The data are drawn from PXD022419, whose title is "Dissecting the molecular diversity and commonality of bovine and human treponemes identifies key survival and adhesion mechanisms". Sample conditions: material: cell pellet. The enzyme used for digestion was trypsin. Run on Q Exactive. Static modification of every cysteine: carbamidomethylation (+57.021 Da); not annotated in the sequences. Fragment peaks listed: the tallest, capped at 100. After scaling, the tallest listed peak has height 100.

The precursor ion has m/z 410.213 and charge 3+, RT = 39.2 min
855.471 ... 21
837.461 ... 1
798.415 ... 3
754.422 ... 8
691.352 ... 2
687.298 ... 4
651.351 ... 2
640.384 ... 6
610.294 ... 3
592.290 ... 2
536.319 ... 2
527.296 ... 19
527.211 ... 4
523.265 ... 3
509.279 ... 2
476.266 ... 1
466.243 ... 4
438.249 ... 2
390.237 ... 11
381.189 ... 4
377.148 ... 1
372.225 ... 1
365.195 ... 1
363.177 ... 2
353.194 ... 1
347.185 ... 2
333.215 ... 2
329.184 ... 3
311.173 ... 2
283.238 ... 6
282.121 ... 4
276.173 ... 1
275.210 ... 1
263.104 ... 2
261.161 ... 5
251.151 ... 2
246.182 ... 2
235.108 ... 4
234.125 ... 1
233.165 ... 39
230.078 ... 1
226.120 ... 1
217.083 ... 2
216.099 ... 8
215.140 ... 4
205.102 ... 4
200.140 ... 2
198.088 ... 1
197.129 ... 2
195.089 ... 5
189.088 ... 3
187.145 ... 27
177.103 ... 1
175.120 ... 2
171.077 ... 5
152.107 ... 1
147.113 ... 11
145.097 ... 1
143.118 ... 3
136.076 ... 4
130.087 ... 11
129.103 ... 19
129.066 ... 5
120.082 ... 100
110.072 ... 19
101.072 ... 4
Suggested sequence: TLTDFDNFKK
Reliability: near certain, 99%
Mods: none
Explained intensity: 42%
Bond coverage: 6 of 9
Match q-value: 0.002
Precursor neutral mass: 1227.617 Da
Ions assigned: 120.08: immonium F | 129.10: y1-H2O | 130.09: y1-NH3 | 147.11: y1 | 187.15: a2 | 197.13: b2-H2O | 215.14: b2 | 275.21: y2 | 377.15: FDN internal | 536.32: y4 | 651.35: y5 | 798.42: y6
Apparently also in the isolation window: LFITNIHGSVK/3 at m/z 410.24, with 246.18: y2 | 261.16: b2 | 333.22: y3 | 390.24: y4 | 527.30: y5 | 640.38: y6 | 754.42: y7 | 855.47: y8